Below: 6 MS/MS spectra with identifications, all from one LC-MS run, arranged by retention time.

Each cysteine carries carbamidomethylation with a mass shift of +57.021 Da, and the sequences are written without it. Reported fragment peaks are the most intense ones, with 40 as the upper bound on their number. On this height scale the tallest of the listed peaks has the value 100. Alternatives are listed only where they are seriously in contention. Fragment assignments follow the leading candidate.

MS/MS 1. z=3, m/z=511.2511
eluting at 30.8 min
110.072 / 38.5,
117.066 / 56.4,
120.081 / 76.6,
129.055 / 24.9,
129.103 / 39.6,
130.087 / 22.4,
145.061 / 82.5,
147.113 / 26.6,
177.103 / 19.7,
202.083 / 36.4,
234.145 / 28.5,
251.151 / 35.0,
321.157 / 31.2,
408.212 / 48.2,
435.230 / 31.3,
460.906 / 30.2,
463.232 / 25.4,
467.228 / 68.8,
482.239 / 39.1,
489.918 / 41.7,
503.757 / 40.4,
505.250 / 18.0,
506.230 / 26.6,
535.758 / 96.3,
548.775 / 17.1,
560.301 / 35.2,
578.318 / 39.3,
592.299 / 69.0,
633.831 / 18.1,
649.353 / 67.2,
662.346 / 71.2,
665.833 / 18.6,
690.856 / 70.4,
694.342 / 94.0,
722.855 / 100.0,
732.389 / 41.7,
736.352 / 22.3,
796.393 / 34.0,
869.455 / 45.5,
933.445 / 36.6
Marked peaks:
y1: 147.113
y2: 234.145
y4: 408.212
y6: 578.318
y7: 649.353
y8: 796.393
y9: 933.445
y9^2: 467.228
y10^2: 535.758
y11^2: 592.299
y12^2: 665.833
y13^2: 694.342
y13^3: 463.232
y14^2: 722.855
y14^3: 482.239
b2: 145.061
b3: 202.083
b7: 736.352
b10^2: 506.230
y1-18: 129.103
y1-17: 130.087
y6-18: 560.301
y8-64: 732.389
y9-64: 869.455
y9-64^2: 435.230
y10-64^2: 503.757
y12-64^2: 633.831
y13-64^2: 662.346
y14-64^2: 690.856
a2: 117.066
precursor-64^3: 489.918
precursor-18^3: 505.250
LH internal: 251.151
H immonium: 110.072
F immonium: 120.081
Best candidate: SGGFLHHM[+15.9949]AGLSSSK, almost certain, 99%
Modifications: oxidation on M8
Formula: C65H102N20O21S
Matched intensity: 93%
Bond coverage: 13 of 14
Order not fixed by the main ion series: none

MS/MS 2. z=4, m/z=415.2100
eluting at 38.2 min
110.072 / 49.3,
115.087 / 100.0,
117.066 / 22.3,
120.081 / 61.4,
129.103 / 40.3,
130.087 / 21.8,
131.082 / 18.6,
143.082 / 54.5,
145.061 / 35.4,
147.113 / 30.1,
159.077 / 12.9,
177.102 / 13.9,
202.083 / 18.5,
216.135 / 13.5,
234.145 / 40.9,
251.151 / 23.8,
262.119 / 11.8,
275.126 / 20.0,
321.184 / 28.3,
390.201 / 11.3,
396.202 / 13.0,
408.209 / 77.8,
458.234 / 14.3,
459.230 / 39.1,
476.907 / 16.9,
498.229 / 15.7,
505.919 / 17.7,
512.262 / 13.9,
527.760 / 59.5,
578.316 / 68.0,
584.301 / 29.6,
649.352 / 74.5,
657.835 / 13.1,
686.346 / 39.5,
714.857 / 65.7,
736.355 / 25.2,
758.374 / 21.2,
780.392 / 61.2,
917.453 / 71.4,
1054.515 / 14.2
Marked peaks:
y1: 147.113
y2: 234.145
y4: 408.209
y6: 578.316
y7: 649.352
y8: 780.392
y9: 917.453
y9^2: 459.230
y10: 1054.515
y10^2: 527.760
y11^2: 584.301
y12^2: 657.835
y13^2: 686.346
y14^2: 714.857
y14^3: 476.907
y15^2: 758.374
y15^3: 505.919
b2: 143.082
y1-18: 129.103
y1-17: 130.087
y2-18: 216.135
y4-18: 390.201
a2: 115.087
SG-28 internal: 117.066
AS-28 internal: 131.082
SG internal: 145.061
AS internal: 159.077
SGG internal: 202.083
LH internal: 251.151
GGF internal: 262.119
HH internal: 275.126
H immonium: 110.072
F immonium: 120.081
Best candidate: AASGGFLHHMAGLSSSK, almost certain, 99%
Modifications: none
Formula: C71H112N22O22S
Matched intensity: 91%
Bond coverage: 13 of 16
Order not fixed by the main ion series: G12-L13

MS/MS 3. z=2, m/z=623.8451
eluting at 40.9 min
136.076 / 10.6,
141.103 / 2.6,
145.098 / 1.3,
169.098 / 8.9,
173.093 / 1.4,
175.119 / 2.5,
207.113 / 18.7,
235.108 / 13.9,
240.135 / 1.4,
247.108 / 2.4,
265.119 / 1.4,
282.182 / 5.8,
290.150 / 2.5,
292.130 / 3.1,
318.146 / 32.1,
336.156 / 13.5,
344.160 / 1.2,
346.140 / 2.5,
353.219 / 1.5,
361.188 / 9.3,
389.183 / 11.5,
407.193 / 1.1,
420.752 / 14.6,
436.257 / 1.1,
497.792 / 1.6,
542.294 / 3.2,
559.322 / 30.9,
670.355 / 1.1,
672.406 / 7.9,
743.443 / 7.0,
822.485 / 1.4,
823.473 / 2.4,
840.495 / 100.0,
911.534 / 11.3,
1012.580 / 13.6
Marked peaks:
y1: 175.119
y5: 559.322
y6: 672.406
y7: 743.443
y8: 840.495
y8^2: 420.752
y9: 911.534
y10: 1012.580
b2: 235.108
b3: 336.156
b4: 407.193
y5-17: 542.294
y8-18: 822.485
y8-17: 823.473
y10-18^2: 497.792
b3-18: 318.146
b4-18: 389.183
b7-18: 670.355
a2: 207.113
AP-28 internal: 141.103
TA-28 internal: 145.098
AP internal: 169.098
TA internal: 173.093
APA internal: 240.135
YT-18 internal: 247.108
YT internal: 265.119
PAL internal: 282.182
APAL internal: 353.219
Y immonium: 136.076
Best candidate: AYTAPALPSSIR, almost certain, 99%
Modifications: none
Formula: C56H91N15O17
Matched intensity: 94%
Bond coverage: 7 of 11
Order not fixed by the main ion series: A1-Y2, P8-I11

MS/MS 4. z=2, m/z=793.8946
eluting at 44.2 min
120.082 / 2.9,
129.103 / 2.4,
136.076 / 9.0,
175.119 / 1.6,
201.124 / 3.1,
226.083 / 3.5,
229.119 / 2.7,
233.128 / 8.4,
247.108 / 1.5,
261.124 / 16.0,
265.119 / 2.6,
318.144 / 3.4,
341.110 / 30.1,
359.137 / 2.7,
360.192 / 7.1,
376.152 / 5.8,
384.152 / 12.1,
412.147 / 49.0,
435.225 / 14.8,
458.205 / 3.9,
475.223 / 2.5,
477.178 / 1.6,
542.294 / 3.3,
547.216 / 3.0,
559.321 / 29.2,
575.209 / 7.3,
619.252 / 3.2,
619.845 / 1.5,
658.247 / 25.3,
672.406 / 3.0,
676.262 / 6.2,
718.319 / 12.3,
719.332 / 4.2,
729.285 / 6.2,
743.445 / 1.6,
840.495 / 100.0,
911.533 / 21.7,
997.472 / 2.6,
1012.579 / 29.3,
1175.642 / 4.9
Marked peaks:
y1: 175.119
y5: 559.321
y6: 672.406
y7: 743.445
y8: 840.495
y9: 911.533
y10: 1012.579
y11: 1175.642
b2: 226.083
b3: 341.110
b4: 412.147
b5: 575.209
b6: 676.262
y5-17: 542.294
b6-18: 658.247
b7-18: 729.285
a4: 384.152
a5: 547.216
SI internal: 201.124
YT-18 internal: 247.108
YT internal: 265.119
Y immonium: 136.076
Best candidate: [-17.0265]-QNDAYTAPALPSSIR, almost certain, 99%
Modifications: cyclisation to pyroglutamate on the N-terminus
Formula: C69H107N19O24
Matched intensity: 78%
Bond coverage: 10 of 14
Order not fixed by the main ion series: Q1-N2, P11-I14

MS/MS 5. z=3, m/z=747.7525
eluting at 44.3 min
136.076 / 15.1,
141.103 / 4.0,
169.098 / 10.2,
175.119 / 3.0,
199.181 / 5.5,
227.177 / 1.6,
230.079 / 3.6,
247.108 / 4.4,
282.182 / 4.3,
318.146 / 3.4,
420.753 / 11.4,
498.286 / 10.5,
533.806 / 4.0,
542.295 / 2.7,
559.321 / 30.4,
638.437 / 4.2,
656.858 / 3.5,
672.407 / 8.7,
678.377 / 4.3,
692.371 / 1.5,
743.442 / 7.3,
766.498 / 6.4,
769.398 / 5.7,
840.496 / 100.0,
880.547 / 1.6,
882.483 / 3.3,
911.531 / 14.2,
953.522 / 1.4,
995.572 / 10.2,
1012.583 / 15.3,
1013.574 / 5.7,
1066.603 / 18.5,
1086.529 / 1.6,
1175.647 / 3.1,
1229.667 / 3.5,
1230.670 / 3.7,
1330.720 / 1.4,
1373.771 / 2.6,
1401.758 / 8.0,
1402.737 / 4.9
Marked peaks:
y1: 175.119
y5: 559.321
y6: 672.407
y7: 743.442
y8: 840.496
y8^2: 420.753
y9: 911.531
y10: 1012.583
y11: 1175.647
b9: 995.572
b9^2: 498.286
b10: 1066.603
b10^2: 533.806
b11: 1229.667
b12: 1330.720
b13: 1401.758
y5-17: 542.295
b12-18^2: 656.858
b13-18^2: 692.371
AP-28 internal: 141.103
AP internal: 169.098
ND internal: 230.079
PAL internal: 282.182
Y immonium: 136.076
b11 M+1: 1230.670
Best candidate: PLTKVVQNDAYTAPALPSSIR, highly likely, 90%
Modifications: none
Formula: C100H165N27O31
Matched intensity: 84%
Bond coverage: 9 of 20
Order not fixed by the main ion series: P1-D9, P17-I20

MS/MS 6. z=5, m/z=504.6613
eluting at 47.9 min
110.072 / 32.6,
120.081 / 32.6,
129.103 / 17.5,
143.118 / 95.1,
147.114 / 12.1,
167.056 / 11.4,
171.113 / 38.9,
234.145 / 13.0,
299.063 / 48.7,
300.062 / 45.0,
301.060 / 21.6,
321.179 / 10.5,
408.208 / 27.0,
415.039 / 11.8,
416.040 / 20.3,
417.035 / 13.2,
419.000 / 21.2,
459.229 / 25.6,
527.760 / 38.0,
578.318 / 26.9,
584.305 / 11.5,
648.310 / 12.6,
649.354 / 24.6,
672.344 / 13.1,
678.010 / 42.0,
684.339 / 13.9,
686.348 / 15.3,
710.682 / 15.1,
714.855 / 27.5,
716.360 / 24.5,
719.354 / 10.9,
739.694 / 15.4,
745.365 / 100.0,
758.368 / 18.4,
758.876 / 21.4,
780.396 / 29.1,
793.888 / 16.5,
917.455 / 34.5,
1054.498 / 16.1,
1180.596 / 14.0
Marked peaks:
y1: 147.114
y2: 234.145
y3: 321.179
y4: 408.208
y6: 578.318
y7: 649.354
y8: 780.396
y9: 917.455
y9^2: 459.229
y10: 1054.498
y10^2: 527.760
y11^2: 584.305
y13^2: 686.348
y14^2: 714.855
y15^2: 758.368
y16^2: 793.888
y1-18: 129.103
a2: 171.113
H immonium: 110.072
F immonium: 120.081
y15^2 M+1: 758.876
Best candidate: PTKQMKFAASGGFLHHMAGLSSSK at M+1, highly likely, 90%
Modifications: none
Formula: C111H176N32O31S2
Matched intensity: 47%
Bond coverage: 14 of 23
Order not fixed by the main ion series: P1-A8, G12-F13, G19-L20

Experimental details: Sample source (organism): Homo sapiens. Fragmented by HCD.